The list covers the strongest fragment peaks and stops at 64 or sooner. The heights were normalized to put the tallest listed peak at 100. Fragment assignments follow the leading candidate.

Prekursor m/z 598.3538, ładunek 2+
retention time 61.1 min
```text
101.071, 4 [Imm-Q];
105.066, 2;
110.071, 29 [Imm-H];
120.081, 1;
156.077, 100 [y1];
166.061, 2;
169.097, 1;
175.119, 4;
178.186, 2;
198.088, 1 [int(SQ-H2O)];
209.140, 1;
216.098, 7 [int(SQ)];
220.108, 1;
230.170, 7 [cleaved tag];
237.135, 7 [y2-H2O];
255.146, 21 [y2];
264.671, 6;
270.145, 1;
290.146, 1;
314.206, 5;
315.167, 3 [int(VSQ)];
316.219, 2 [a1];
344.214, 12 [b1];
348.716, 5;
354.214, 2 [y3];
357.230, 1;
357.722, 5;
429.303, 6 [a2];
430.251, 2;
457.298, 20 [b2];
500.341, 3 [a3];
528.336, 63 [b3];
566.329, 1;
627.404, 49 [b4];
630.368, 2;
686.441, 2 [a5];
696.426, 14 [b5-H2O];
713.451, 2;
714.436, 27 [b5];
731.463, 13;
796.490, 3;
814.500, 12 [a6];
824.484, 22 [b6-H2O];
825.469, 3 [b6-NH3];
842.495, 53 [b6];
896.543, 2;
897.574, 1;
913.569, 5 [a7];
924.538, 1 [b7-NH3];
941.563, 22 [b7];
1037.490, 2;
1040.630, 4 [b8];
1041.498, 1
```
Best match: [TMT6plex]-NLAVSQVVH (confidence 0.99)
Mass error: +0.6 ppm
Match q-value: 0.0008
Species: Homo sapiens
Measured neutral mass: 1194.693 Da

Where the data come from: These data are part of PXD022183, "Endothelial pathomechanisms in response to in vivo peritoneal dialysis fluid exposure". Sample source (organism): Homo sapiens. Proteins were cut into peptides with trypsin. For these measurements the instrument was Q Exactive and fragmentation was done by HCD.